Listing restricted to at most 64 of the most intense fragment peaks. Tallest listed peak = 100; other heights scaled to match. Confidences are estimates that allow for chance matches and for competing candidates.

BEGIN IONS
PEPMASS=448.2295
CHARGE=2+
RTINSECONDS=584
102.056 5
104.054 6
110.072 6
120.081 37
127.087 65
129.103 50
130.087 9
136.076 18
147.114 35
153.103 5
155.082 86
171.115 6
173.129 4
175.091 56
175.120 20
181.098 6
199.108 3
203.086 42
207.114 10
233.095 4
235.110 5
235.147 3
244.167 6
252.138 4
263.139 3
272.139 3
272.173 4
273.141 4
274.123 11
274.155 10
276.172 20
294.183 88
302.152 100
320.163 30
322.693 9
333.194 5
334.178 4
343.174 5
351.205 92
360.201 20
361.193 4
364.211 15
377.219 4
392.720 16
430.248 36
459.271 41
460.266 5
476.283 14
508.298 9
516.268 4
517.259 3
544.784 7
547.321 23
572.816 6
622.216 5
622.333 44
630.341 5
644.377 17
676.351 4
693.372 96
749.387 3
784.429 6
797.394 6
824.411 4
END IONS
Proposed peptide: AMAYVANR
Confidence in the match: 0.99
Mods: none | Elemental formula: C38H62N12O11S | Theoretical neutral mass: 894.4382 Da | Error: +7.0 ppm | Explained intensity: 29% | Bond coverage: 6 of 7 | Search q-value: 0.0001 | Protein match: Glucokinase (DEACI_0420, A0A8S0WLI4) | Taxon: Acididesulfobacillus acetoxydans | Measured neutral mass: 894.444 Da | Order not fixed by the main ion series: A6-N7
Peak identities: 104.05 [immonium M], 136.08 [immonium Y], 175.09 [a2], 175.12 [y1], 203.09 [b2], 272.14 [y2-NH3], 274.12 [b3], 334.18 [internal AYV], 343.17 [y3-NH3], 360.20 [y3], 459.27 [y4], 622.33 [y5], 676.35 [y6-NH3], 693.37 [y6], 824.41 [y7]

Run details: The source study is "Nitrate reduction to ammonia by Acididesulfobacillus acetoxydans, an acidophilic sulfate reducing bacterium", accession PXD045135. Derived from Acididesulfobacillus acetoxydans. Recorded for this sample: strain: DSM 29876; material: cells; medium: anoxic basal medium with glycerol and yeast extract; time: mid-exponential phase; treatment: sulfate as electron acceptor (20 mM sulfate). The protein sample was treated with trypsin for digestion. MS2 spectra: HCD, acquired on Orbitrap Exploris 480.